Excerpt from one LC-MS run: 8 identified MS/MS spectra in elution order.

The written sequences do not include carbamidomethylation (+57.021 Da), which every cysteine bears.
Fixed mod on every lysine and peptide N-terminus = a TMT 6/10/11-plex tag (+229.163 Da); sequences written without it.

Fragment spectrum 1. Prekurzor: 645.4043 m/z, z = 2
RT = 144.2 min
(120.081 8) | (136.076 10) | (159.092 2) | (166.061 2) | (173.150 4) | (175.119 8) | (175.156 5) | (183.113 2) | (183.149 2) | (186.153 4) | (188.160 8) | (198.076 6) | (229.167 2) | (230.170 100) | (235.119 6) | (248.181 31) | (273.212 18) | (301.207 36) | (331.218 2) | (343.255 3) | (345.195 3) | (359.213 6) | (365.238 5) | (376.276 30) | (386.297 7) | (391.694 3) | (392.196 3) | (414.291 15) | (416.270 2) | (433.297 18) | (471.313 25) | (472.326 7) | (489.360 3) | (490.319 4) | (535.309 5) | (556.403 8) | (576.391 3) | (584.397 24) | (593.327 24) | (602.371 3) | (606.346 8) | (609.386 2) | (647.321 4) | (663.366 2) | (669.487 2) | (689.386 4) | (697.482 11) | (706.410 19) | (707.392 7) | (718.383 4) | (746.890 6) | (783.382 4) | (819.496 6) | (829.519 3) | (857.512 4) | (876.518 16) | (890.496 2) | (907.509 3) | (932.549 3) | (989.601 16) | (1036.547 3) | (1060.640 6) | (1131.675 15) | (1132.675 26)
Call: ALGLLCGK
Confidence: very strong
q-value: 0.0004 | Neutral mass: 1288.794 Da
Fragment matches:
(120.081 8) <unknown> | (136.076 10) <unknown> | (159.092 2) <unknown> | (166.061 2) <unknown> | (173.150 4) <unknown> | (175.119 8) <unknown> | (175.156 5) <unknown> | (183.113 2) <unknown> | (183.149 2) <unknown> | (186.153 4) <unknown> | (188.160 8) <unknown> | (198.076 6) <unknown> | (229.167 2) <unknown> | (230.170 100) <cleaved tag> | (235.119 6) <unknown> | (248.181 31) <unknown> | (273.212 18) <a1> | (301.207 36) <b1> | (331.218 2) <unknown> | (343.255 3) <unknown> | (345.195 3) <y4-NH3 2+> | (359.213 6) <unknown> | (365.238 5) <unknown> | (376.276 30) <y1> | (386.297 7) <a2> | (391.694 3) <unknown> | (392.196 3) <unknown> | (414.291 15) <b2> | (416.270 2) <y2-NH3> | (433.297 18) <y2> | (471.313 25) <b3> | (472.326 7) <unknown> | (489.360 3) <unknown> | (490.319 4) <unknown> | (535.309 5) <unknown> | (556.403 8) <a4> | (576.391 3) <unknown> | (584.397 24) <b4> | (593.327 24) <y3> | (602.371 3) <unknown> | (606.346 8) <unknown> | (609.386 2) <unknown> | (647.321 4) <unknown> | (663.366 2) <unknown> | (669.487 2) <a5> | (689.386 4) <y4-NH3> | (697.482 11) <b5> | (706.410 19) <y4> | (707.392 7) <unknown> | (718.383 4) <unknown> | (746.890 6) <unknown> | (783.382 4) <unknown> | (819.496 6) <y5> | (829.519 3) <a6> | (857.512 4) <b6> | (876.518 16) <y6> | (890.496 2) <unknown> | (907.509 3) <unknown> | (932.549 3) <unknown> | (989.601 16) <y7> | (1036.547 3) <unknown> | (1060.640 6) <unknown> | (1131.675 15) <unknown> | (1132.675 26) <unknown>

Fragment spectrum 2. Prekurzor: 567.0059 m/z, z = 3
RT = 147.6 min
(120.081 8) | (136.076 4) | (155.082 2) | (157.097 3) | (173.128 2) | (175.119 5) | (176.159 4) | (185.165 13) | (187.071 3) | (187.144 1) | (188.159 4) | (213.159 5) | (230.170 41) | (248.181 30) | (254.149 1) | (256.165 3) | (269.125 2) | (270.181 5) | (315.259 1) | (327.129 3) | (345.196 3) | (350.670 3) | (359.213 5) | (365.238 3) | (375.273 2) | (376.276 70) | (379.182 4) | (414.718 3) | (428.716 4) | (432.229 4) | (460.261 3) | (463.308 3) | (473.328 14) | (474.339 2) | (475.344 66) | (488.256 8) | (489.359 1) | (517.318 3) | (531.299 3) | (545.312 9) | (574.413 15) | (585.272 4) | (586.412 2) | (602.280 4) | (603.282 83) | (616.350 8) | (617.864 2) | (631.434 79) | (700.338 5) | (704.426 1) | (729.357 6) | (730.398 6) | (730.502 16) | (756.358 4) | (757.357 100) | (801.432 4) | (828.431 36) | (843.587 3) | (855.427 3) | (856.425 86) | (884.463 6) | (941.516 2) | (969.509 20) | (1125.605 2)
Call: EEDPGVLVGVVK
Confidence: very strong
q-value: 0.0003 | Neutral mass: 1697.996 Da
Fragment matches:
(120.081 8) <unknown> | (136.076 4) <unknown> | (155.082 2) <internal PG> | (157.097 3) <internal GV> | (173.128 2) <unknown> | (175.119 5) <unknown> | (176.159 4) <unknown> | (185.165 13) <internal VL-CO> | (187.071 3) <unknown> | (187.144 1) <unknown> | (188.159 4) <unknown> | (213.159 5) <internal VL> | (230.170 41) <cleaved tag> | (248.181 30) <unknown> | (254.149 1) <internal PGV> | (256.165 3) <internal VGV> | (269.125 2) <unknown> | (270.181 5) <internal GVL> | (315.259 1) <unknown> | (327.129 3) <unknown> | (345.196 3) <unknown> | (350.670 3) <unknown> | (359.213 5) <b1> | (365.238 3) <unknown> | (375.273 2) <unknown> | (376.276 70) <y1> | (379.182 4) <unknown> | (414.718 3) <unknown> | (428.716 4) <unknown> | (432.229 4) <unknown> | (460.261 3) <a2> | (463.308 3) <unknown> | (473.328 14) <unknown> | (474.339 2) <unknown> | (475.344 66) <y2> | (488.256 8) <b2> | (489.359 1) <unknown> | (517.318 3) <unknown> | (531.299 3) <unknown> | (545.312 9) <unknown> | (574.413 15) <y3> | (585.272 4) <b3-H2O> | (586.412 2) <unknown> | (602.280 4) <unknown> | (603.282 83) <b3> | (616.350 8) <unknown> | (617.864 2) <unknown> | (631.434 79) <y4> | (700.338 5) <b4> | (704.426 1) <unknown> | (729.357 6) <a5> | (730.398 6) <unknown> | (730.502 16) <y5> | (756.358 4) <unknown> | (757.357 100) <b5> | (801.432 4) <unknown> | (828.431 36) <a6> | (843.587 3) <y6> | (855.427 3) <unknown> | (856.425 86) <b6> | (884.463 6) <unknown> | (941.516 2) <a7> | (969.509 20) <b7> | (1125.605 2) <b9>

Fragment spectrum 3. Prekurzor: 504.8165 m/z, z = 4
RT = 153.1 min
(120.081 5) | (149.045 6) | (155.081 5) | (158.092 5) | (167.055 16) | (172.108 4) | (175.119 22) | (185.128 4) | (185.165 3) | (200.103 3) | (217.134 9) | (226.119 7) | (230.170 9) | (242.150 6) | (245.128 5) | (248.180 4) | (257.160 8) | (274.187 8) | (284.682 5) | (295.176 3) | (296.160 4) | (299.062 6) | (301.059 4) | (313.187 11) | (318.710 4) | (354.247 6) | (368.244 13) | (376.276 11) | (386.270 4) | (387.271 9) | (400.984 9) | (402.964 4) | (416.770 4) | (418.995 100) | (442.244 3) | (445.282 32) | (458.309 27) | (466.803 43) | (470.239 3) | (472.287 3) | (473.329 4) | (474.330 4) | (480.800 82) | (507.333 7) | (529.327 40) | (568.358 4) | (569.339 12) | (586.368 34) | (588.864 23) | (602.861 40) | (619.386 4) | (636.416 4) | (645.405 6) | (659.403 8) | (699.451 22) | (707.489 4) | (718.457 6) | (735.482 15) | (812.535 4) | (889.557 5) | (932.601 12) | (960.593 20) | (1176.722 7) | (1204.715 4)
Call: RHLVPGAPFLLQALVR
Confidence: very strong
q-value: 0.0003 | Neutral mass: 2015.237 Da
Fragment matches:
(120.081 5) <imm(F)> | (149.045 6) <unknown> | (155.081 5) <internal PG> | (158.092 5) <y1-NH3> | (167.055 16) <unknown> | (172.108 4) <internal QA-CO> | (175.119 22) <y1> | (185.128 4) <internal AL> | (185.165 3) <unknown> | (200.103 3) <internal QA> | (217.134 9) <internal PF-CO> | (226.119 7) <internal PGA> | (230.170 9) <cleaved tag> | (242.150 6) <internal LQ> | (245.128 5) <internal PF> | (248.180 4) <unknown> | (257.160 8) <y2-NH3> | (274.187 8) <y2> | (284.682 5) <unknown> | (295.176 3) <unknown> | (296.160 4) <unknown> | (299.062 6) <unknown> | (301.059 4) <unknown> | (313.187 11) <internal LQA> | (318.710 4) <b3 2+> | (354.247 6) <unknown> | (368.244 13) <b4 2+> | (376.276 11) <unknown> | (386.270 4) <b1> | (387.271 9) <y3> | (400.984 9) <unknown> | (402.964 4) <unknown> | (416.770 4) <b5 2+> | (418.995 100) <unknown> | (442.244 3) <unknown> | (445.282 32) <b6 2+> | (458.309 27) <y4> | (466.803 43) <unknown> | (470.239 3) <internal PGAPF> | (472.287 3) <b7-NH3 2+> | (473.329 4) <unknown> | (474.330 4) <unknown> | (480.800 82) <b7 2+> | (507.333 7) <unknown> | (529.327 40) <b8 2+> | (568.358 4) <unknown> | (569.339 12) <y5-NH3> | (586.368 34) <y5> | (588.864 23) <unknown> | (602.861 40) <b9 2+> | (619.386 4) <b3-NH3> | (636.416 4) <b3> | (645.405 6) <unknown> | (659.403 8) <b10 2+> | (699.451 22) <y6> | (707.489 4) <a4> | (718.457 6) <b4-NH3> | (735.482 15) <b4> | (812.535 4) <y7> | (889.557 5) <b6> | (932.601 12) <a7> | (960.593 20) <b7> | (1176.722 7) <a9> | (1204.715 4) <b9>

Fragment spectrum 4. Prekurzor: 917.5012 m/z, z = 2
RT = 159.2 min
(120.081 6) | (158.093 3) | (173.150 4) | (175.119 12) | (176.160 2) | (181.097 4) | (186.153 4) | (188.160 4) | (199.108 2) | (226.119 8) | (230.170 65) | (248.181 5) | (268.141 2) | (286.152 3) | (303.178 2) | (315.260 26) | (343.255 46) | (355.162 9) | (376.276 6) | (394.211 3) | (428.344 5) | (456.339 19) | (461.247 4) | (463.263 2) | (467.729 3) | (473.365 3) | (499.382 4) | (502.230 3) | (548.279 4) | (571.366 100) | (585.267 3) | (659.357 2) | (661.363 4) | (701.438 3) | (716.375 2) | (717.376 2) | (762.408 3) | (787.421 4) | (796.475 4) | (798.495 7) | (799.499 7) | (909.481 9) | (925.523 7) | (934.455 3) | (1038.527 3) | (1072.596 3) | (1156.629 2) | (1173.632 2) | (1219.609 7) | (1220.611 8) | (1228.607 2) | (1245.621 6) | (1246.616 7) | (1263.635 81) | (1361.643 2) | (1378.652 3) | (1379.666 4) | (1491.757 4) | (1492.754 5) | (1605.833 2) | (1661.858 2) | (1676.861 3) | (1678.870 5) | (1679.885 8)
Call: LLDPQEFTLSGTQR
Confidence: very strong
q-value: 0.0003 | Neutral mass: 1832.988 Da
Fragment matches:
(120.081 6) <imm(F)> | (158.093 3) <y1-NH3> | (173.150 4) <unknown> | (175.119 12) <y1> | (176.160 2) <unknown> | (181.097 4) <unknown> | (186.153 4) <unknown> | (188.160 4) <unknown> | (199.108 2) <unknown> | (226.119 8) <internal PQ> | (230.170 65) <cleaved tag> | (248.181 5) <unknown> | (268.141 2) <unknown> | (286.152 3) <y2-NH3> | (303.178 2) <y2> | (315.260 26) <a1> | (343.255 46) <b1> | (355.162 9) <internal PQE> | (376.276 6) <unknown> | (394.211 3) <unknown> | (428.344 5) <a2> | (456.339 19) <b2> | (461.247 4) <y4> | (463.263 2) <unknown> | (467.729 3) <unknown> | (473.365 3) <unknown> | (499.382 4) <unknown> | (502.230 3) <internal PQEF> | (548.279 4) <y5> | (571.366 100) <b3> | (585.267 3) <unknown> | (659.357 2) <unknown> | (661.363 4) <y6> | (701.438 3) <unknown> | (716.375 2) <unknown> | (717.376 2) <unknown> | (762.408 3) <y7> | (787.421 4) <unknown> | (796.475 4) <b5> | (798.495 7) <unknown> | (799.499 7) <unknown> | (909.481 9) <y8> | (925.523 7) <b6> | (934.455 3) <unknown> | (1038.527 3) <y9> | (1072.596 3) <b7> | (1156.629 2) <unknown> | (1173.632 2) <b8> | (1219.609 7) <unknown> | (1220.611 8) <unknown> | (1228.607 2) <unknown> | (1245.621 6) <y11-H2O> | (1246.616 7) <y11-NH3> | (1263.635 81) <y11> | (1361.643 2) <y12-NH3> | (1378.652 3) <y12> | (1379.666 4) <y12 isotope> | (1491.757 4) <y13> | (1492.754 5) <y13 isotope> | (1605.833 2) <unknown> | (1661.858 2) <unknown> | (1676.861 3) <unknown> | (1678.870 5) <unknown> | (1679.885 8) <unknown>

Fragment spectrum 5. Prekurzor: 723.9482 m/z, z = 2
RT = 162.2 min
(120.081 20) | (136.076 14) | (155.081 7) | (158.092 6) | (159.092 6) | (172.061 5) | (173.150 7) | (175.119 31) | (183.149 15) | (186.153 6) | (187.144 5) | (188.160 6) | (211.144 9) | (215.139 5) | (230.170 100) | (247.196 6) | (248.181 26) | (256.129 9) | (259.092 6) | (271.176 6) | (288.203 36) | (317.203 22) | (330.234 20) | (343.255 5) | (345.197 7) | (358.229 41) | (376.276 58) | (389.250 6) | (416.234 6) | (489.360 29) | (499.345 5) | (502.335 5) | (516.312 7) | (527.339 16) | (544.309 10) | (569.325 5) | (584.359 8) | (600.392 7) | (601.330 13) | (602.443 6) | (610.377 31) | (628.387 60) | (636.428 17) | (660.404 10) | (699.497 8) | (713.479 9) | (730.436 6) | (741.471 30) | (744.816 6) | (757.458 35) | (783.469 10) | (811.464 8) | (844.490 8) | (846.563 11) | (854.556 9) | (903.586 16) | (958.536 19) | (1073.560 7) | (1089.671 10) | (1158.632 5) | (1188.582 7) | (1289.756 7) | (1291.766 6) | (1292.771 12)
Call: QWGPIFLK
Confidence: very strong
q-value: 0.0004 | Neutral mass: 1445.882 Da
Fragment matches:
(120.081 20) <imm(F)> | (136.076 14) <unknown> | (155.081 7) <unknown> | (158.092 6) <unknown> | (159.092 6) <imm(W)> | (172.061 5) <unknown> | (173.150 7) <unknown> | (175.119 31) <unknown> | (183.149 15) <unknown> | (186.153 6) <unknown> | (187.144 5) <unknown> | (188.160 6) <unknown> | (211.144 9) <unknown> | (215.139 5) <unknown> | (230.170 100) <cleaved tag> | (247.196 6) <unknown> | (248.181 26) <unknown> | (256.129 9) <unknown> | (259.092 6) <unknown> | (271.176 6) <unknown> | (288.203 36) <unknown> | (317.203 22) <unknown> | (330.234 20) <a1> | (343.255 5) <unknown> | (345.197 7) <unknown> | (358.229 41) <b1> | (376.276 58) <y1> | (389.250 6) <unknown> | (416.234 6) <unknown> | (489.360 29) <y2> | (499.345 5) <unknown> | (502.335 5) <unknown> | (516.312 7) <a2> | (527.339 16) <unknown> | (544.309 10) <b2> | (569.325 5) <unknown> | (584.359 8) <unknown> | (600.392 7) <unknown> | (601.330 13) <b3> | (602.443 6) <unknown> | (610.377 31) <unknown> | (628.387 60) <unknown> | (636.428 17) <y3> | (660.404 10) <unknown> | (699.497 8) <unknown> | (713.479 9) <unknown> | (730.436 6) <unknown> | (741.471 30) <unknown> | (744.816 6) <unknown> | (757.458 35) <unknown> | (783.469 10) <a5> | (811.464 8) <b5> | (844.490 8) <unknown> | (846.563 11) <y5> | (854.556 9) <unknown> | (903.586 16) <y6> | (958.536 19) <b6> | (1073.560 7) <unknown> | (1089.671 10) <y7> | (1158.632 5) <unknown> | (1188.582 7) <unknown> | (1289.756 7) <unknown> | (1291.766 6) <unknown> | (1292.771 12) <unknown>

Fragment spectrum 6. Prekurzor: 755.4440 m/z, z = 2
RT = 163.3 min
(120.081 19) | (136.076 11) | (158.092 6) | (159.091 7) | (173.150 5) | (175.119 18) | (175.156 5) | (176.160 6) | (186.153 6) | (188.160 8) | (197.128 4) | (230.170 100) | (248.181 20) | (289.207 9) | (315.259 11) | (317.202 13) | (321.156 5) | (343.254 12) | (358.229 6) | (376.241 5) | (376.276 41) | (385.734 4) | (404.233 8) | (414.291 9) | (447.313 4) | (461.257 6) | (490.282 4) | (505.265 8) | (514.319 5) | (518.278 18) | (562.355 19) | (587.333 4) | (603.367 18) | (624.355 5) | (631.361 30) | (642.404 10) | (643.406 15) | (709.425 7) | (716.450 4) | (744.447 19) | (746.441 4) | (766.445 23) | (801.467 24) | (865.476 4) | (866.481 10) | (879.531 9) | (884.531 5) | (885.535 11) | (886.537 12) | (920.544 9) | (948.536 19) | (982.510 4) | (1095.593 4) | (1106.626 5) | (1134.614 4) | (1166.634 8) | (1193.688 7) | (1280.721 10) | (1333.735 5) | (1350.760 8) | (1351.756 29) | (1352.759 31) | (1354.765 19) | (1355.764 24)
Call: SSGGLLGFWK
Confidence: very strong
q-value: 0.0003 | Neutral mass: 1508.873 Da
Fragment matches:
(120.081 19) <imm(F)> | (136.076 11) <unknown> | (158.092 6) <unknown> | (159.091 7) <imm(W)> | (173.150 5) <unknown> | (175.119 18) <unknown> | (175.156 5) <unknown> | (176.160 6) <unknown> | (186.153 6) <unknown> | (188.160 8) <unknown> | (197.128 4) <unknown> | (230.170 100) <cleaved tag> | (248.181 20) <unknown> | (289.207 9) <a1> | (315.259 11) <unknown> | (317.202 13) <b1> | (321.156 5) <unknown> | (343.254 12) <unknown> | (358.229 6) <unknown> | (376.241 5) <a2> | (376.276 41) <y1> | (385.734 4) <unknown> | (404.233 8) <b2> | (414.291 9) <unknown> | (447.313 4) <unknown> | (461.257 6) <b3> | (490.282 4) <a4> | (505.265 8) <unknown> | (514.319 5) <unknown> | (518.278 18) <b4> | (562.355 19) <y2> | (587.333 4) <unknown> | (603.367 18) <a5> | (624.355 5) <unknown> | (631.361 30) <b5> | (642.404 10) <unknown> | (643.406 15) <unknown> | (709.425 7) <y3> | (716.450 4) <a6> | (744.447 19) <b6> | (746.441 4) <precursor-H2O 2+> | (766.445 23) <y4> | (801.467 24) <b7> | (865.476 4) <unknown> | (866.481 10) <unknown> | (879.531 9) <y5> | (884.531 5) <unknown> | (885.535 11) <unknown> | (886.537 12) <unknown> | (920.544 9) <a8> | (948.536 19) <b8> | (982.510 4) <unknown> | (1095.593 4) <unknown> | (1106.626 5) <a9> | (1134.614 4) <b9> | (1166.634 8) <unknown> | (1193.688 7) <y9> | (1280.721 10) <unknown> | (1333.735 5) <unknown> | (1350.760 8) <unknown> | (1351.756 29) <unknown> | (1352.759 31) <unknown> | (1354.765 19) <unknown> | (1355.764 24) <unknown>

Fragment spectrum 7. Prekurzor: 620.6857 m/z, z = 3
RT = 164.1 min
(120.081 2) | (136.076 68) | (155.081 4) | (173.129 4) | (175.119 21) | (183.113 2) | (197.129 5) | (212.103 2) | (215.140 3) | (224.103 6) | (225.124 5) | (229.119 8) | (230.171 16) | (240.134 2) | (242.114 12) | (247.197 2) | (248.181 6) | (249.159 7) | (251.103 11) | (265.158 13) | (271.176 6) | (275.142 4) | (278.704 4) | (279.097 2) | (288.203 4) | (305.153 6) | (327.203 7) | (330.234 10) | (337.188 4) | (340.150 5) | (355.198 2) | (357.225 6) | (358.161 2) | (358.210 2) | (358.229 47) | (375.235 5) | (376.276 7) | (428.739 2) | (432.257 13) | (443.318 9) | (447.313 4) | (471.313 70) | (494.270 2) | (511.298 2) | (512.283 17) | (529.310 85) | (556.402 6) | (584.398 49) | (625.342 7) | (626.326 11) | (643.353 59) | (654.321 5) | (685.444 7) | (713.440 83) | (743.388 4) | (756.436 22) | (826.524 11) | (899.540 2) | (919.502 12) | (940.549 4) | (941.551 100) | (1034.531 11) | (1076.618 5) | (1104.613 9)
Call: QLIELDYLNPGSIR
Confidence: very strong
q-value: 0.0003 | Neutral mass: 1859.035 Da
Fragment matches:
(120.081 2) <unknown> | (136.076 68) <imm(Y)> | (155.081 4) <internal PG> | (173.129 4) <unknown> | (175.119 21) <y1> | (183.113 2) <unknown> | (197.129 5) <unknown> | (212.103 2) <internal NP> | (215.140 3) <unknown> | (224.103 6) <internal PGS-H2O> | (225.124 5) <unknown> | (229.119 8) <internal LD> | (230.171 16) <cleaved tag> | (240.134 2) <unknown> | (242.114 12) <internal PGS> | (247.197 2) <unknown> | (248.181 6) <unknown> | (249.159 7) <unknown> | (251.103 11) <internal DY-CO> | (265.158 13) <y5 2+> | (271.176 6) <y2-NH3> | (275.142 4) <unknown> | (278.704 4) <unknown> | (279.097 2) <internal DY> | (288.203 4) <y2> | (305.153 6) <unknown> | (327.203 7) <unknown> | (330.234 10) <a1> | (337.188 4) <unknown> | (340.150 5) <internal ELD-H2O> | (355.198 2) <internal PGSI> | (357.225 6) <y3-H2O> | (358.161 2) <internal ELD> | (358.210 2) <y3-NH3> | (358.229 47) <b1> | (375.235 5) <y3> | (376.276 7) <unknown> | (428.739 2) <unknown> | (432.257 13) <y4> | (443.318 9) <a2> | (447.313 4) <unknown> | (471.313 70) <b2> | (494.270 2) <unknown> | (511.298 2) <y5-H2O> | (512.283 17) <y5-NH3> | (529.310 85) <y5> | (556.402 6) <a3> | (584.398 49) <b3> | (625.342 7) <y6-H2O> | (626.326 11) <y6-NH3> | (643.353 59) <y6> | (654.321 5) <unknown> | (685.444 7) <a4> | (713.440 83) <b4> | (743.388 4) <unknown> | (756.436 22) <y7> | (826.524 11) <b5> | (899.540 2) <unknown> | (919.502 12) <y8> | (940.549 4) <unknown> | (941.551 100) <b6> | (1034.531 11) <y9> | (1076.618 5) <a7> | (1104.613 9) <b7>

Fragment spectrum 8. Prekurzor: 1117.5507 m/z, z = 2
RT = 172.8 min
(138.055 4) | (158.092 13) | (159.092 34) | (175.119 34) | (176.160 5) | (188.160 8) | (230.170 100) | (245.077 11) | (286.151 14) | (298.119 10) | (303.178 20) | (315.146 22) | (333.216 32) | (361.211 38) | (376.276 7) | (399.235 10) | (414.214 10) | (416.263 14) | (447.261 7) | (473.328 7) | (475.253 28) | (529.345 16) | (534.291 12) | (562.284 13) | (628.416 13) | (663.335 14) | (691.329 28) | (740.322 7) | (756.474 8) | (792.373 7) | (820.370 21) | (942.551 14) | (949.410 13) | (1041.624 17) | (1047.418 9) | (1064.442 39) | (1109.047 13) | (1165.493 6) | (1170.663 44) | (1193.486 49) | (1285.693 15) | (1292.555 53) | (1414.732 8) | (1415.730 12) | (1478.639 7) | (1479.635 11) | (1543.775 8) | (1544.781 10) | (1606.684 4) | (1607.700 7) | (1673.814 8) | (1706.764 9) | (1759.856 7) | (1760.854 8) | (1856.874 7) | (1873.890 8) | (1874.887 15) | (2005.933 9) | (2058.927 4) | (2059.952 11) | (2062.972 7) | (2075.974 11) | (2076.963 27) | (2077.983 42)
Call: MNSEEEDEVWQVIIGAR
Confidence: very strong
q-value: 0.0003 | Neutral mass: 2233.087 Da
Fragment matches:
(138.055 4) <unknown> | (158.092 13) <y1-NH3> | (159.092 34) <imm(W)> | (175.119 34) <y1> | (176.160 5) <unknown> | (188.160 8) <unknown> | (230.170 100) <cleaved tag> | (245.077 11) <internal ED> | (286.151 14) <y3-NH3> | (298.119 10) <unknown> | (303.178 20) <y3> | (315.146 22) <internal WQ> | (333.216 32) <a1> | (361.211 38) <b1> | (376.276 7) <unknown> | (399.235 10) <y4-NH3> | (414.214 10) <internal VWQ> | (416.263 14) <y4> | (447.261 7) <a2> | (473.328 7) <unknown> | (475.253 28) <b2> | (529.345 16) <y5> | (534.291 12) <a3> | (562.284 13) <b3> | (628.416 13) <y6> | (663.335 14) <a4> | (691.329 28) <b4> | (740.322 7) <unknown> | (756.474 8) <y7> | (792.373 7) <a5> | (820.370 21) <b5> | (942.551 14) <y8> | (949.410 13) <b6> | (1041.624 17) <y9> | (1047.418 9) <b7-NH3> | (1064.442 39) <b7> | (1109.047 13) <precursor-NH3 2+> | (1165.493 6) <a8> | (1170.663 44) <y10> | (1193.486 49) <b8> | (1285.693 15) <y11> | (1292.555 53) <b9> | (1414.732 8) <y12> | (1415.730 12) <y12 isotope> | (1478.639 7) <b10> | (1479.635 11) <b10 isotope> | (1543.775 8) <y13> | (1544.781 10) <y13 isotope> | (1606.684 4) <b11> | (1607.700 7) <b11 isotope> | (1673.814 8) <unknown> | (1706.764 9) <unknown> | (1759.856 7) <y15> | (1760.854 8) <y15 isotope> | (1856.874 7) <y16-NH3> | (1873.890 8) <y16> | (1874.887 15) <y16 isotope> | (2005.933 9) <unknown> | (2058.927 4) <unknown> | (2059.952 11) <unknown> | (2062.972 7) <unknown> | (2075.974 11) <unknown> | (2076.963 27) <unknown> | (2077.983 42) <unknown>

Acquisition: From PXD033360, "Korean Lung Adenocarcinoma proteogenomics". Taxon: Homo sapiens. Sample details: material: lung tissue; clinical group: never-smoker lung adenocarcinoma without EGFR or ALK alteration; extract: tryptic peptides, high-pH reversed-phase fraction, global proteome; fraction: 5. Enzymatic digestion was performed using trypsin. Spectra were recorded on Q Exactive using HCD fragmentation.